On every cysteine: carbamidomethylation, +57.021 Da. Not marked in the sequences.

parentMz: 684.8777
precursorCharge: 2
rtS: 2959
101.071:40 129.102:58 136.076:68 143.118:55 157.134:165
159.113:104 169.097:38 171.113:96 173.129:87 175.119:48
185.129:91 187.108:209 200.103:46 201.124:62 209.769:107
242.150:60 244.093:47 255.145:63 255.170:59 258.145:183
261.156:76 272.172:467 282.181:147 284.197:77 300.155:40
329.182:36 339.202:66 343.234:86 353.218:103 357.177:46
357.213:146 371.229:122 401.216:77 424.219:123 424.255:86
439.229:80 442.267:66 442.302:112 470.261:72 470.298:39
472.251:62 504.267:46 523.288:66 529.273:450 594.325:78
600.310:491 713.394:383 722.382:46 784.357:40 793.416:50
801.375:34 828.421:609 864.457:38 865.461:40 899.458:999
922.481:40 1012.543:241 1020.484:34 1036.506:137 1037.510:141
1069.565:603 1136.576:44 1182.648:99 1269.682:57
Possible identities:
* VSLGLADLAGAEPR, secure
Chemical formula: C59H101N17O20; Calculated mass: 1367.7409 Da; Error: -0.0 ppm; Matched intensity: 77%; Backbone bonds with an ion: 13 of 13; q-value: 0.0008; Measured neutral mass: 1367.741 Da; Order taken from the database: none
Assignments: y1 at 175.119 | y2 at 272.172 | y3 at 401.216 | y4 at 472.251 | y5 at 529.273 | y6 at 600.310 | y7 at 713.394 | y8 at 828.421 | y9 at 899.458 | y10 at 1012.543 | y11 at 1069.565 | y12 at 1182.648 | y13 at 1269.682 | b2 at 187.108 | b4 at 357.213 | b5 at 470.298 | y2-NH3 at 255.145 | b2-H2O at 169.097 | b3-H2O at 282.181 | b4-H2O at 339.202 | a2 at 159.113 | a5 at 442.302 | internal LG-CO at 143.118 | internal LA-CO at 157.134 | internal LG at 171.113 | internal SL-CO at 173.129 | internal LA at 185.129 | internal AGA at 200.103 | internal SL at 201.124 | internal GLA at 242.150 | internal SLG at 258.145 | internal LGL at 284.197 | internal LAD at 300.155 | internal GLAD at 357.177 | internal SLGL at 371.229

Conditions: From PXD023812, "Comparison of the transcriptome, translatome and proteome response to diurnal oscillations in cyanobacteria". The sample comes from Synechocystis sp. PCC 6803 substr. GT-I. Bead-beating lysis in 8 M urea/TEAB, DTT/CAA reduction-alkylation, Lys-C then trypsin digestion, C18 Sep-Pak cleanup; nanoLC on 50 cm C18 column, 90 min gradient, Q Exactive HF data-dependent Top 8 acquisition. Recorded for this sample: strain: PCC 6803 substrain GT-I; material: cells; medium: BG-11; setting: turbidostat photobioreactor, artificial day-night light regime, 7% CO2. Digestion of the proteins employed trypsin. The instrument in this experiment was Q Exactive HF; ions were fragmented by HCD.